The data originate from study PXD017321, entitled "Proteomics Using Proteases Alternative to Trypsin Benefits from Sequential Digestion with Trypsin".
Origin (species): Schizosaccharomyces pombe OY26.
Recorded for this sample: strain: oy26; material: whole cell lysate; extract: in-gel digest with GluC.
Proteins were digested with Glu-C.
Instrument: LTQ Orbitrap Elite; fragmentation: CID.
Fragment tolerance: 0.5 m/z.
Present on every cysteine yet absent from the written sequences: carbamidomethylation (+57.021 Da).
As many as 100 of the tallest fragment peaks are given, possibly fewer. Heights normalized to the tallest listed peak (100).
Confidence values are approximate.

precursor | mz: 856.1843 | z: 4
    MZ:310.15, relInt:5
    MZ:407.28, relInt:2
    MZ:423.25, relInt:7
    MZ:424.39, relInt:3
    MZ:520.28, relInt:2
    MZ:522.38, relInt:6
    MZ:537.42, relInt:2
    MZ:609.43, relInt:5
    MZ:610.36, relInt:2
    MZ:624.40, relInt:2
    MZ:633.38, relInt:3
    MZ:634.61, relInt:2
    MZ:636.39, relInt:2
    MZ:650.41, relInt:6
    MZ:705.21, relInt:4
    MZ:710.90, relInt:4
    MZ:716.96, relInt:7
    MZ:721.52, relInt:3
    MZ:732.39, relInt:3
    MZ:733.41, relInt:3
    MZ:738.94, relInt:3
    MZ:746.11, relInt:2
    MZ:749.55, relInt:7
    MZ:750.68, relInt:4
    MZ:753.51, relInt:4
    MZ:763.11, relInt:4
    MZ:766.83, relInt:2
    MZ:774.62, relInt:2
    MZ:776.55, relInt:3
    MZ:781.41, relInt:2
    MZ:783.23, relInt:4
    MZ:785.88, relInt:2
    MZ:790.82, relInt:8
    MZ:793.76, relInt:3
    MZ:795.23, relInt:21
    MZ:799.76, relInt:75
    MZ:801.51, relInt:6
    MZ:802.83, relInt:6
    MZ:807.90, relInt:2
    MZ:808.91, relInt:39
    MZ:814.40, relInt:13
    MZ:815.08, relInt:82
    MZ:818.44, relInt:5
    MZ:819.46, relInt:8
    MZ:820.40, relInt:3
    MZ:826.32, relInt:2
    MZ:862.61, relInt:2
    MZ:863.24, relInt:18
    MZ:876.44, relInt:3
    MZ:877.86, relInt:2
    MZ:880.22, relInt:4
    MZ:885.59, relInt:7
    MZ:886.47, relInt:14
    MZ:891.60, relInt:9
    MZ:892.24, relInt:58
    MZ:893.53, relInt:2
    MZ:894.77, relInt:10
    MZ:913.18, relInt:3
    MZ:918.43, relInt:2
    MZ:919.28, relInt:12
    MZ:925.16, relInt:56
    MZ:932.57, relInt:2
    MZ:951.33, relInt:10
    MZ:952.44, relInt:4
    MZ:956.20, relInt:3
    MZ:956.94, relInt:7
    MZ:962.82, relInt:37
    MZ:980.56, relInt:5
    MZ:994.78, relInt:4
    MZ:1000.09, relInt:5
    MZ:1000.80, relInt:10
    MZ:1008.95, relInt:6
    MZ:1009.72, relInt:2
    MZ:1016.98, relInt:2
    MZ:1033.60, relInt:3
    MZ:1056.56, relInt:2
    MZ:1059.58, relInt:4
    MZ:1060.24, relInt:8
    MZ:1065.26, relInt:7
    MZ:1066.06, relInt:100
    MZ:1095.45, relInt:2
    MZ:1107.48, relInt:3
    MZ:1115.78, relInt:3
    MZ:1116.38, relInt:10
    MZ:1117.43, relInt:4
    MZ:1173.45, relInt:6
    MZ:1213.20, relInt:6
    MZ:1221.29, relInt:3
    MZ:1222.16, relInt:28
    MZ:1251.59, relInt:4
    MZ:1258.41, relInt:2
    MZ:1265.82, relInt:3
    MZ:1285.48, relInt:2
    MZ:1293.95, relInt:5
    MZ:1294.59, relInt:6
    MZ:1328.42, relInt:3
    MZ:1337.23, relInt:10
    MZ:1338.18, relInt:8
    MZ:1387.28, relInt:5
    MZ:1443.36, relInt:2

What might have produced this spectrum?
#1 NLPVILVSGSPNTNDLSSGHLLHHTLGTHDFE (99%)

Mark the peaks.
- b4-NH3, 407.28
- b5, 537.42
- b6-NH3, 633.38
- b6, 650.41
- y6, 705.21
- b7, 749.55
- b7 iso1, 750.68
- b16-H2O^2+ or y22-H2O^3+, 808.91
- y22^3+, 815.08
- b8-NH3, 819.46
- b8-NH3 iso1, 820.40
- y25^3+, 892.24
- b9, 893.53
- y16^2+, 894.77
- y8, 919.28
- y17^2+, 951.33
- y27^3+, 962.82
- b10, 980.56
- y9, 1056.56
- y20^2+, 1116.38
- y25^2+, 1337.23